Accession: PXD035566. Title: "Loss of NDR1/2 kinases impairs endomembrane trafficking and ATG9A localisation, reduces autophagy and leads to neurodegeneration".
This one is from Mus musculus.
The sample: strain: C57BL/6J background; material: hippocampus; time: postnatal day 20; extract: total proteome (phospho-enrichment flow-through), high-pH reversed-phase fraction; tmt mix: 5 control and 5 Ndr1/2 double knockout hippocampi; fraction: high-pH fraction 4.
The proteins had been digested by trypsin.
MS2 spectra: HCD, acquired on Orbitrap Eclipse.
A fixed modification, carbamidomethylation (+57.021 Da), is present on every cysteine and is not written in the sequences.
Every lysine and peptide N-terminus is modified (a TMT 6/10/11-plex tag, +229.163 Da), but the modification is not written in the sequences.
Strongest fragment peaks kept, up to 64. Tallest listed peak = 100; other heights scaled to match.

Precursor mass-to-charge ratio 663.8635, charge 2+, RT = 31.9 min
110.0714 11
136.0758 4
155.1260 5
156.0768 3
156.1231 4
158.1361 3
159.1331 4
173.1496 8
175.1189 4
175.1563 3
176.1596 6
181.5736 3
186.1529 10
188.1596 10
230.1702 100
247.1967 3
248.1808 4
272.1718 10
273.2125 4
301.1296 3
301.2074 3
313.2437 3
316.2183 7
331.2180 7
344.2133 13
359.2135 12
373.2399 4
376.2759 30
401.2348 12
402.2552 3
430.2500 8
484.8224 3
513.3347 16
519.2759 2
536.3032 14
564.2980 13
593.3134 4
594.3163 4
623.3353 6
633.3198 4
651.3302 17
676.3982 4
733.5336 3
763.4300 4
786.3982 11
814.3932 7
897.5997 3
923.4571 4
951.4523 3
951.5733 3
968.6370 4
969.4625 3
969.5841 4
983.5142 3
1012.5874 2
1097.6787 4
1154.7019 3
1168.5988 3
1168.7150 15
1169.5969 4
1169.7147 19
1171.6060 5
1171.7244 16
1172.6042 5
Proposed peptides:
1. NGYSYHK: 99%
Molecular formula: C55[13C]8H93N13[15N]2O16
Monoisotopic mass: 1325.7134 Da
Protein: Contactin-1 (Cntn1, P12960)
Position in protein: 367-373
Taxon: Mus musculus
Residues whose order the peaks leave open: none
Assignments: 376.2759 = y1 +K; 513.3347 = y2 +H; 676.3982 = y3 +Y; 763.4300 = y4 +S; 983.5142 = y6 +GY; 344.2133 = b1 +N; 401.2348 = b2 +G; 564.2980 = b3 +Y; 651.3302 = b4 +S; 814.3932 = b5 +Y; 951.4523 = b6 +H; 633.3198 = b4-H2O; 316.2183 = a1; 373.2399 = a2; 536.3032 = a3; 623.3353 = a4; 786.3982 = a5; 923.4571 = a6; 110.0714 = immonium H; 136.0758 = immonium Y; 230.1702 = intact tag